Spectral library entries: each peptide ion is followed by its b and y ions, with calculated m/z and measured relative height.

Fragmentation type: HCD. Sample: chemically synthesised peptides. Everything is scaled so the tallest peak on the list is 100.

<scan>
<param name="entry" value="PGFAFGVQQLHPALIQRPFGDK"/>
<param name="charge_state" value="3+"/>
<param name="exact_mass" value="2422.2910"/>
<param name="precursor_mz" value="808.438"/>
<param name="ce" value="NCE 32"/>
<Mz>147.113 155.081 302.150 373.187 520.255 563.282 577.277 591.806 621.354 675.851 676.345 689.883 719.383 746.425 804.404 847.442 874.484 924.018 932.462 952.529 960.526 1026.063 1045.547 1061.581 1073.610 1135.116 1144.647 1163.626 1182.605 1241.700 1378.759 1491.843 1619.902</Mz>
<int>9 74 69 49 13 8 9 5 29 4 9 11 5 5 5 12 18 13 10 50 13 43 5 26 9 10 8 27 9 100 26 7 5</int>
<assignment>"y1" "b2" "b3" "b4" "b5" "y5" "b6" "b11 2+" "y11 2+" "b13 2+" "b7" "y12 2+" "y6" "y13 2+" "b8" "y7" "y15 2+" "y16 2+" "b9" "y17 2+" "y8" "y18 2+" "b10" "y19 2+" "y9" "y20 2+" "y10" "y21 2+" "b11" "y11" "y12" "y13" "y14"</assignment>
</scan>

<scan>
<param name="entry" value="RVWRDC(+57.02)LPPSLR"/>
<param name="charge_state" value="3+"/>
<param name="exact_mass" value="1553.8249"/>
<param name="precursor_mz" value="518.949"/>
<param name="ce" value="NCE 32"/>
<Mz>175.119 236.648 285.174 288.203 299.682 357.196 375.235 437.211 442.256 472.288 493.753 542.279 569.341 634.322 650.335 682.425 690.864 699.869 713.384 842.455 957.482</Mz>
<int>100 4 29 64 10 54 6 18 4 34 31 11 97 54 19 7 35 44 11 25 6</int>
<assignment>"y1" "y4 2+" "y5 2+" "y2" "b4 2+" "b5 2+" "y3" "b6 2+" "b3" "y4" "b7 2+" "b8 2+" "y5" "b10 2+" "y10 2+" "y6" "b11 2+" "y11 2+" "b5" "y7" "y8"</assignment>
</scan>

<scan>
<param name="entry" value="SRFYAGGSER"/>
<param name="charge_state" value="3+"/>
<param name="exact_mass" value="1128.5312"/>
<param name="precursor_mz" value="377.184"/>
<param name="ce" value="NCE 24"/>
<Mz>175.119 196.100 224.611 244.140 253.122 288.640 304.162 313.158 370.172 370.180 391.209 448.215 505.237 554.272 576.274 625.309 682.331 739.352</Mz>
<int>11 4 7 5 4 3 9 3 1 1 32 28 100 60 17 20 5 2</int>
<assignment>"y1" "y3 2+" "y4 2+" "b2" "y5 2+" "y6 2+" "y2" "b5 2+" "y7 2+" "b7 2+" "b3" "y4" "y5" "b4" "y6" "b5" "b6" "b7"</assignment>
</scan>

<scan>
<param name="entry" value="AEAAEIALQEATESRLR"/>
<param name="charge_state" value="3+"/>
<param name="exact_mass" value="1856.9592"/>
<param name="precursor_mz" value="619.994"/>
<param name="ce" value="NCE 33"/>
<Mz>175.119 201.087 272.124 288.203 343.161 416.735 472.204 481.257 531.336 545.286 585.288 601.828 637.347 693.889 758.410 761.426 793.928 829.447 832.464 893.968</Mz>
<int>14 57 34 3 6 3 3 4 6 13 3 19 57 54 47 3 53 100 5 3</int>
<assignment>"y1" "b2" "b3" "y2" "b4" "y7 2+" "b5" "y8 2+" "y4" "y9 2+" "b6" "y10 2+" "y11 2+" "y12 2+" "y13 2+" "y6" "y14 2+" "y15 2+" "y7" "y16 2+"</assignment>
</scan>

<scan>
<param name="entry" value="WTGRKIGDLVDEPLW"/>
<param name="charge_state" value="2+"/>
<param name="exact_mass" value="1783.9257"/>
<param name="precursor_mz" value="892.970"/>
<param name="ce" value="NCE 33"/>
<Mz>205.097 288.134 318.181 415.234 457.746 501.257 514.288 544.277 563.822 621.336 629.352 685.857 720.896 734.383 742.436 790.925 799.457 799.930 871.456 914.484 1027.568 1126.637 1241.664 1370.706 1497.806 1580.843 1598.854</Mz>
<int>35 10 50 100 7 12 9 6 13 77 11 35 2 42 16 20 5 3 2 56 22 34 86 86 3 3 1</int>
<assignment>"y1" "b2" "y2" "y3" "b8 2+" "b4" "b9 2+" "y4" "b10 2+" "b11 2+" "b5" "b12 2+" "y12 2+" "b13 2+" "b6" "b14 2+" "b7" "y14 2+" "y7" "b8" "b9" "b10" "b11" "b12" "y13" "b14" "y14"</assignment>
</scan>

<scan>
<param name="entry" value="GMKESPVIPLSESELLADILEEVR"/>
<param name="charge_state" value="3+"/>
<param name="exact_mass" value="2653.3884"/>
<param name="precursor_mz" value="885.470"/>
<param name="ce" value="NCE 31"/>
<Mz>175.119 274.187 403.230 446.207 470.252 532.273 533.239 645.357 678.347 729.360 742.869 758.441 842.444 873.468 906.983 939.497 944.505 1052.581 1057.589 1139.613 1170.673 1299.715 1386.747 1602.822</Mz>
<int>19 14 12 5 5 33 9 36 4 22 10 28 66 58 14 3 100 6 63 5 21 7 10 5</int>
<assignment>"y1" "y2" "y3" "b4" "b9 2+" "y4" "b5" "y5" "b13 2+" "b7" "b14 2+" "y6" "b8" "y7" "y16 2+" "b9" "y8" "b10" "y9" "b11" "y10" "y11" "y12" "y14"</assignment>
</scan>

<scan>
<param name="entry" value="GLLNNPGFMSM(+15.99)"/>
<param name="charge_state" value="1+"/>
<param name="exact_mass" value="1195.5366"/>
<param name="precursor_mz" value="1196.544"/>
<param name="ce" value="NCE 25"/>
<Mz>253.085 685.268 799.311 813.425 944.466 1026.438 1031.498</Mz>
<int>3 100 12 15 13 4 6</int>
<assignment>"y2" "y6" "y7" "b8" "b9" "y9" "b10"</assignment>
</scan>

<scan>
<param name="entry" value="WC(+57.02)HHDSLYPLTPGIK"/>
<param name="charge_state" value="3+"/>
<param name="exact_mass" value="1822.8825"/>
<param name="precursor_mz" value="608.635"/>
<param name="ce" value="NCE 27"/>
<Mz>147.113 311.121 347.117 363.231 368.635 412.151 414.271 444.763 468.693 484.176 515.319 550.224 598.751 621.235 628.403 655.293 670.864 705.817 725.456 736.262 739.394 819.409 823.294 839.396 888.519 936.378 1001.603 1088.635 1099.441</Mz>
<int>3 1 1 55 3 12 20 10 29 1 12 39 2 2 10 1 1 1 100 2 5 4 5 1 12 23 2 1 17</int>
<assignment>"y1" "b4 2+" "b2" "y7 2+" "b5 2+" "b6 2+" "y4" "y8 2+" "b7 2+" "b3" "y5" "b8 2+" "b9 2+" "b4" "y6" "b10 2+" "y12 2+" "b11 2+" "y7" "b5" "y13 2+" "y14 2+" "b6" "b14 2+" "y8" "b7" "y9" "y10" "b8"</assignment>
</scan>

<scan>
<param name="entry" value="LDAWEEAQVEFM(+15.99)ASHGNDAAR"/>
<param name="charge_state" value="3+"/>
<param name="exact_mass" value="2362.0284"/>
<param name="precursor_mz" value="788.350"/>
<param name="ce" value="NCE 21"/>
<Mz>175.119 229.118 300.155 317.193 449.710 486.235 523.228 596.762 603.284 615.277 661.283 710.817 744.320 774.847 810.365 815.357 827.375 874.886 939.408 943.416 1032.447 1042.484 1067.966 1125.479</Mz>
<int>5 38 36 4 3 21 3 7 3 17 21 27 11 34 55 7 3 71 100 5 32 3 23 10</int>
<assignment>"y1" "b2" "b3" "y3" "y9 2+" "b4" "y10 2+" "y11 2+" "y6" "b5" "y12 2+" "y13 2+" "b6" "y14 2+" "y15 2+" "b7" "y8" "y16 2+" "y17 2+" "b8" "y18 2+" "b9" "y19 2+" "y20 2+"</assignment>
</scan>

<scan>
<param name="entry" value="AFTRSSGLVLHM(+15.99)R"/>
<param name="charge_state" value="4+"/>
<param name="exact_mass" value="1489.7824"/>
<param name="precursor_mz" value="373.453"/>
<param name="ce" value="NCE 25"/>
<Mz>175.119 219.113 230.110 238.634 286.652 322.154 336.187 391.217 392.729 421.239 424.900 459.213 464.755 473.922 476.262 572.297 586.322 636.846 650.326 671.366 707.347</Mz>
<int>13 10 18 1 22 12 14 3 2 4 100 52 1 60 3 47 1 1 1 10 1</int>
<assignment>"y1" "b2" "y3 2+" "b4 2+" "y4 2+" "y2" "y5 2+" "y10 3+" "y6 2+" "y7 2+" "y11 3+" "y3" "y8 2+" "y12 3+" "b4" "y4" "y10 2+" "y11 2+" "b6" "y5" "b7"</assignment>
</scan>

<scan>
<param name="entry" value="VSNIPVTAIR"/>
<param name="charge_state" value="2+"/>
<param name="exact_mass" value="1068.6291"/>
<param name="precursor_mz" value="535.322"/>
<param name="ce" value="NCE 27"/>
<Mz>175.119 187.108 288.203 301.151 328.708 359.240 385.250 414.235 442.272 460.288 485.788 511.287 559.356 610.356 656.409 711.404 769.493 782.441 883.536 895.525 970.568</Mz>
<int>1 4 1 32 6 1 1 11 1 2 1 1 2 1 100 1 3 1 5 1 2</int>
<assignment>"y1" "b2" "y2" "b3" "y6 2+" "y3" "y7 2+" "b4" "y8 2+" "y4" "y9 2+" "b5" "y5" "b6" "y6" "b7" "y7" "b8" "y8" "b9" "y9"</assignment>
</scan>